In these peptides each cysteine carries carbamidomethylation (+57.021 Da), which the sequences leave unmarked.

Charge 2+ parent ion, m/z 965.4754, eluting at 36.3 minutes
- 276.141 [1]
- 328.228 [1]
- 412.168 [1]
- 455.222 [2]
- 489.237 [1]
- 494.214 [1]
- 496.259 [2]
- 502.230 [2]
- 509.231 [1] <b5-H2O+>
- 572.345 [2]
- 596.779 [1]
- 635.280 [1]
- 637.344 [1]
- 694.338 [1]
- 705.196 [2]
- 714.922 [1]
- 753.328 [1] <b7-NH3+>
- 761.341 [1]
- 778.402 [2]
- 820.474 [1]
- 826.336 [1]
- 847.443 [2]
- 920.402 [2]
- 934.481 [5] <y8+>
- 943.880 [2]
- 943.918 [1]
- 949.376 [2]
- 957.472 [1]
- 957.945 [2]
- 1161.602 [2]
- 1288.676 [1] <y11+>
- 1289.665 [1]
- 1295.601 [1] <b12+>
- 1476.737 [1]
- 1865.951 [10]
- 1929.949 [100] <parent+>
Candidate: [Gln->pyro-Glu]-QNTTVDKPEDAIVIEM[Oxidation]K - 0.60
Neutral mass: 1928.936 Da

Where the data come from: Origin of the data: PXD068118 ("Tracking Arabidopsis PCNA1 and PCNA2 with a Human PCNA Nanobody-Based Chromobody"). In terms of species, the sample is from Arabidopsis thaliana. Sample conditions: material: flower buds; genotype: pPCNA1-PCNA1-TagRFP expressing; treatment: pull-down with RFP-Trap; extract: formaldehyde cross-linked RFP-Trap immunoprecipitate. The digestion used trypsin. The instrument in this experiment was timsTOF Pro 2.